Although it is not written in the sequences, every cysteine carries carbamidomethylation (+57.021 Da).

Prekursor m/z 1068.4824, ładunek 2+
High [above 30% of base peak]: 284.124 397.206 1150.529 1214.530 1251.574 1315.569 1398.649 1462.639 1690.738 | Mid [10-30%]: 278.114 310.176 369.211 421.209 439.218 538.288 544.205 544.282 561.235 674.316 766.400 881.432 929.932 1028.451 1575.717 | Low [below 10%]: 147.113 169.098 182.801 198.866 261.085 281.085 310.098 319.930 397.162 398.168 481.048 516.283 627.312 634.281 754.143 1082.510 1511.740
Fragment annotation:
  147.113 y(1) +K
  310.176 y(2) +Y
  439.218 y(3) +E
  538.288 y(4) +V
  766.400 y(6) +DL
  881.432 y(7) +D
  1028.451 y(8) +M[Oxidation]
  1214.530 y(10) +GE
  1315.569 y(11) +T
  1462.639 y(12) +F
  1575.717 y(13) +I
  1690.738 y(14) +D
  929.932 y(16) 2+ +PA
  278.114 b(2) +YN
  561.235 b(5) +PAD
  674.316 b(6) +I
  421.209 y(3)-H2O
  1150.529 y(10)-CH4SO
  1251.574 y(11)-CH4SO
  1398.649 y(12)-CH4SO
  261.085 b(2)-NH3
  544.205 b(5)-NH3
  169.098 int(PA)
  284.124 int(PAD)
  397.206 int(PADI)
  398.168 int(NPAD)
ID: YNPADIFTGEM[Oxidation]DDLVEYK
Confidence: 99%
Other candidates: n/a
Modifications: oxidation on M11
Bond coverage: 13 of 17
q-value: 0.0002
Source protein: Transcriptional regulator, AbrB family (ANACAC_02541, B0MFK5)
Taxon: Anaerostipes caccae
Measured neutral mass: 2134.950 Da
Order not shown by the fragments: Y1-N2, P3-A4, G9-E10, D13-L14

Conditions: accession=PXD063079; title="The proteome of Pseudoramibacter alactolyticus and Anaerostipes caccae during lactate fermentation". Organisms in this study: Anaerostipes caccae and Pseudoramibacter alactolyticus. For digestion, trypsin was used. Acquired on Q Exactive with HCD.